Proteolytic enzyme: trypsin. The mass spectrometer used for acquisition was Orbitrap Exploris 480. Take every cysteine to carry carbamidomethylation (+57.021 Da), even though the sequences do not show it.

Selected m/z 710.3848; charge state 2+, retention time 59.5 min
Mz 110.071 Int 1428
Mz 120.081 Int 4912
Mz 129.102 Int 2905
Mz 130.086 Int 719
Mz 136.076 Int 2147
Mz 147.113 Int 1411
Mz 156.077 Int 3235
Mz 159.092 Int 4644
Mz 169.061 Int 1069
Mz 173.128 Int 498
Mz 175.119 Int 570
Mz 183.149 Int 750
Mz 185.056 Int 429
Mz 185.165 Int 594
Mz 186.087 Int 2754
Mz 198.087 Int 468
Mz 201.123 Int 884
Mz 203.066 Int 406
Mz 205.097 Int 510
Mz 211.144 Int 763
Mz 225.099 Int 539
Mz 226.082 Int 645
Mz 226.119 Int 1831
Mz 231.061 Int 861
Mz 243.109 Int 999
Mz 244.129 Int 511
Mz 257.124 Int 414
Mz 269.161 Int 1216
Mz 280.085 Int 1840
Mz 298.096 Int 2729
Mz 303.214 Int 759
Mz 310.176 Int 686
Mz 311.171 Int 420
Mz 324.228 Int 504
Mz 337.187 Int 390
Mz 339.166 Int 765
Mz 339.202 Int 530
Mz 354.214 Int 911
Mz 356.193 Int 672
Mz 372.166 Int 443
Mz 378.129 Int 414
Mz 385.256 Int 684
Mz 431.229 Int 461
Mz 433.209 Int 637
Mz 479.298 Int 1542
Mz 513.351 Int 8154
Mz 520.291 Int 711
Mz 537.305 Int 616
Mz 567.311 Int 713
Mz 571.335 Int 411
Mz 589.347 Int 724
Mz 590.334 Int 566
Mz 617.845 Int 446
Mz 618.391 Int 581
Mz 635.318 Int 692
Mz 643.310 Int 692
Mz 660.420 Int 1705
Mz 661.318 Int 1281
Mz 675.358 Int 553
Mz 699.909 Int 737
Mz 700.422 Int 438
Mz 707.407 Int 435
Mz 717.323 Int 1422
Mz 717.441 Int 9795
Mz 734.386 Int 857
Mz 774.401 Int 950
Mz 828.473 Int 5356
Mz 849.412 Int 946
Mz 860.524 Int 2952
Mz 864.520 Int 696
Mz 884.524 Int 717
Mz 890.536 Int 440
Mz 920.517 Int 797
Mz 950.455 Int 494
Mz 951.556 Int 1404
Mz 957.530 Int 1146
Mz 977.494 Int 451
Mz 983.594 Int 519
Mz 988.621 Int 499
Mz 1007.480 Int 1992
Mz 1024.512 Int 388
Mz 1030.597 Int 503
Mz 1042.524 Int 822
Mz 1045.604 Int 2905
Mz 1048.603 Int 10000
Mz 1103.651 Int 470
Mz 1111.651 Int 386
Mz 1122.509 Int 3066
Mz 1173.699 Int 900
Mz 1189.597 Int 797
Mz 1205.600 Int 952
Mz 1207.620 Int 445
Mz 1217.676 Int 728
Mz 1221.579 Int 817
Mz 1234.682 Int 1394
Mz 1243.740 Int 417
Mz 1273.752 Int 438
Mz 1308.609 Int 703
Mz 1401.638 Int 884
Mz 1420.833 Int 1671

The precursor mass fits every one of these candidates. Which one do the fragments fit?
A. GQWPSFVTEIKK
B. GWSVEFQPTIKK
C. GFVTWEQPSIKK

Answer: A, GQWPSFVTEIKK.

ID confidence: 0.99
Peak assignments: 120.08 immonium F, 129.10 y1-H2O, 130.09 y1-NH3, 147.11 y1, 159.09 immonium W, 169.06 b2-NH3, 186.09 b2, 372.17 b3, 431.23 int PSFV, 617.85 y10^2, 661.32 int PSFVTE, 700.42 y6-NH3, 864.52 y7, 951.56 y8, 1030.60 y9-H2O, 1048.60 y9, 1234.68 y10
Likely interfering peptide: FGLDKPLIVQYK (2+, m/z 710.91): 205.10 b2, 310.18 y2, 433.21 b4, 537.31 y4, 860.52 y7, 884.52 b8, 983.59 b9, 988.62 y8, 1103.65 y9, 1111.65 b10, 1273.75 y11